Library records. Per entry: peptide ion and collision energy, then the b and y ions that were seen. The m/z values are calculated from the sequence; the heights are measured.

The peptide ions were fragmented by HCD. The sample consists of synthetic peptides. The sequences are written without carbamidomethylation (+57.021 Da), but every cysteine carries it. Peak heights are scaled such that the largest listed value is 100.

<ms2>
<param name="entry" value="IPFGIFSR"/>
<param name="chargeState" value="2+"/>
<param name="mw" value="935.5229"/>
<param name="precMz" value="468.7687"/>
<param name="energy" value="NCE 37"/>
<mz>726.393 579.325 823.446 412.227 409.219 175.119 211.144 262.151 522.303</mz>
<intensity>100 81 39 19 15 12 8 6 6</intensity>
<ann>"y6" "y5" "y7" "y7++" "y3" "y1" "b2" "y2" "y4"</ann>
</ms2>

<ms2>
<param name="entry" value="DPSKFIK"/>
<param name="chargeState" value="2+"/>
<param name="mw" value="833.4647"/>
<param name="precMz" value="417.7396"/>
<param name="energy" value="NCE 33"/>
<mz>360.226 622.392 147.113 407.265 260.197 535.360 575.282 719.445 213.087 300.119 428.214 311.700 688.366</mz>
<intensity>100 77 49 25 21 16 14 14 10 6 6 4 3</intensity>
<ann>"y6++" "y5" "y1" "y3" "y2" "y4" "b5" "y6" "b2" "b3" "b4" "y5++" "b6"</ann>
</ms2>

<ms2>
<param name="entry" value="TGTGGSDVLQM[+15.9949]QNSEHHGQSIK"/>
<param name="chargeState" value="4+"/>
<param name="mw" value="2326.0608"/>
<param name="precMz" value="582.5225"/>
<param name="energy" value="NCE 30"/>
<mz>706.323 770.352 826.894 675.294 576.226 159.076 568.776 632.805 513.904 532.309 551.599 669.368 806.427 147.113 260.124 511.754 788.378 260.197 403.717 723.671 876.428 933.942 1022.501 1034.479 1136.544 335.188 347.229</mz>
<intensity>100 66 48 36 30 26 24 22 16 14 14 14 14 10 8 8 6 4 4 4 4 4 4 4 4 2 2</intensity>
<ann>"y12++" "y13++" "y14++" "b8" "b7" "b2" "y10++" "y11++" "y13+++" "y5" "y14+++" "y6" "y7" "y1" "b3" "y9++" "b9" "y2" "y7++" "y20+++" "y15++" "y16++" "y9" "y19++" "y10" "y6++" "y3"</ann>
</ms2>

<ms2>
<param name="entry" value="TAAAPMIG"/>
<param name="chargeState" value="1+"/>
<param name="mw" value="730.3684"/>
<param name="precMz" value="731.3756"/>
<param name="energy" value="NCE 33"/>
<mz>417.217 244.129 173.092 315.166 189.123 320.164 543.260 412.219 488.254 656.344</mz>
<intensity>100 76 26 20 18 14 13 12 7 4</intensity>
<ann>"y4" "b3" "b2" "b4" "y2" "y3" "b6" "b5" "y5" "b7"</ann>
</ms2>